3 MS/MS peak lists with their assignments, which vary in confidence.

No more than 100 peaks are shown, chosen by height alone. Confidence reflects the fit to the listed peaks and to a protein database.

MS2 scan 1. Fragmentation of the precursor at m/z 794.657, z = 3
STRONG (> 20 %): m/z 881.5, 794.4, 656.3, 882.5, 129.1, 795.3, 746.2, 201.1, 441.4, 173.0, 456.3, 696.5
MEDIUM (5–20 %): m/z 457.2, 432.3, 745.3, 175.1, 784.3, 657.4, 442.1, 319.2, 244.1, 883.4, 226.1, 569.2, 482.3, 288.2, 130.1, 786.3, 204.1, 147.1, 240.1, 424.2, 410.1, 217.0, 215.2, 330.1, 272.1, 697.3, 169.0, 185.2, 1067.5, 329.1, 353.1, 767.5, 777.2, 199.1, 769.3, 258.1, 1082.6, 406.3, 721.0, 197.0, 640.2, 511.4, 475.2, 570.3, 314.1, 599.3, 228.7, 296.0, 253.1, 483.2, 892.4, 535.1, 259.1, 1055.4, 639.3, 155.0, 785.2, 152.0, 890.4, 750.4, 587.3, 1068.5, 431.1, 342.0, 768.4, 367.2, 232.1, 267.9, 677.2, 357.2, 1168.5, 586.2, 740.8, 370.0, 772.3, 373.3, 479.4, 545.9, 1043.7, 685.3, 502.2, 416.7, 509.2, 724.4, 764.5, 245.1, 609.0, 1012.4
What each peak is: none made
ID: unidentified

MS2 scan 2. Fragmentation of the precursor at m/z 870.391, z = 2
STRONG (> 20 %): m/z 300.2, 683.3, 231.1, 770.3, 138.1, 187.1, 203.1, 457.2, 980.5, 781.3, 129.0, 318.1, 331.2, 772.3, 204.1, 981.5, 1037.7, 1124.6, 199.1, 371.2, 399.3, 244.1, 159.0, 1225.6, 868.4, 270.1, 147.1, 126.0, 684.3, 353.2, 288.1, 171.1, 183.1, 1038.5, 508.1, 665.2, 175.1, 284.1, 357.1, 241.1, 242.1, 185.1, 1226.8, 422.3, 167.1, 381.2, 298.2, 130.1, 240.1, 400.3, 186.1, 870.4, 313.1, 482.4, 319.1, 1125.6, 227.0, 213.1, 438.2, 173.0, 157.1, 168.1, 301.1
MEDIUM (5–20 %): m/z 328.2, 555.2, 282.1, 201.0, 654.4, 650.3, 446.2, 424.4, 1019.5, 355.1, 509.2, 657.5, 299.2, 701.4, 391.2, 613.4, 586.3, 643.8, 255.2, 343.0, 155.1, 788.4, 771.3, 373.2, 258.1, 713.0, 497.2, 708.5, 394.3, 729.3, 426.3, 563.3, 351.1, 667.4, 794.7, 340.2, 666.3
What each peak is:
147.1,y1 +K
331.2,y3 +PS
555.2,y5 +GS(ph)
781.3,y7 +PE
868.4,y8 +S
231.1,b2 +TE
318.1,b3 +S
129.0,y1-H2O
457.2,y5-H3PO4
586.3,y6-H3PO4
683.3,y7-H3PO4
770.3,y8-H3PO4
980.5,y10-H3PO4
1124.6,y12-H3PO4
1225.6,y13-H3PO4
213.1,b2-H2O
300.2,b3-H2O
399.3,b4-H2O
203.1,a2
771.3,y8-H3PO4 isotope
1125.6,y12-H3PO4 isotope
ID: TESVTSGPLSPEGS(ph)PSK, probability 0.98

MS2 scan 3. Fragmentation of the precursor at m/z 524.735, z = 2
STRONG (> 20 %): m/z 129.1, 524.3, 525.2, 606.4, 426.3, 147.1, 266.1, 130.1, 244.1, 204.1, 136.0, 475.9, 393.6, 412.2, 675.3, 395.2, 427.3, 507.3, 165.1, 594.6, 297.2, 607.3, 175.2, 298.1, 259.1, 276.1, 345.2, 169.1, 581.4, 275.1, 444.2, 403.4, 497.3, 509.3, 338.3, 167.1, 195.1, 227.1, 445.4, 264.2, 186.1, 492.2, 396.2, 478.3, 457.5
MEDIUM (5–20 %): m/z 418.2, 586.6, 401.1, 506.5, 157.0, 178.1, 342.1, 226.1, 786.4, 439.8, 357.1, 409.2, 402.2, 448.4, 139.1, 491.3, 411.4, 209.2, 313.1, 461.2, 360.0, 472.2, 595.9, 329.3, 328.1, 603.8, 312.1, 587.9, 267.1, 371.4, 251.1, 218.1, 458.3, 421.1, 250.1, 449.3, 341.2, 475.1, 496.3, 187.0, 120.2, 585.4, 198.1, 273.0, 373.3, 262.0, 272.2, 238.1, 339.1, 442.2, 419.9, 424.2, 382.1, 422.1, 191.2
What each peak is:
147.1,y1 +K
204.1,y2 +G
275.1,y3 +A
412.2,y4 +H
509.3,y5 +P
606.4,y6 +P
276.1,b2 +FQ
129.1,y1-H2O
186.1,y2-H2O
675.3,y7-H3PO4
259.1,b2-NH3
345.2,b3-H3PO4
442.2,b4-H3PO4
475.9,parent-H3PO4^2+
607.3,y6 isotope
ID: FQS(ph)PPHAGK, probability 0.99

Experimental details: This one is from Mus musculus. Instrument | Orbitrap Fusion Lumos. MS2 resolution: low (0.5 m/z tolerance).